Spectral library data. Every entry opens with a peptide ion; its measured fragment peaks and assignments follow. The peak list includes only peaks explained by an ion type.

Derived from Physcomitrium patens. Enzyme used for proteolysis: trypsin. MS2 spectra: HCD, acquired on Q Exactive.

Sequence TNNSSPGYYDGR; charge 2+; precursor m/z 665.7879
{216.098, 4633} b2, {232.141, 4758} y2, {330.139, 1265} b3, {510.227, 1909} y4
{730.311, 1030} y6, {827.368, 9999} y7, {914.397, 3169} y8, {1001.421, 1780} y9
{1115.470, 3762} y10
Assignment confidence: 0.99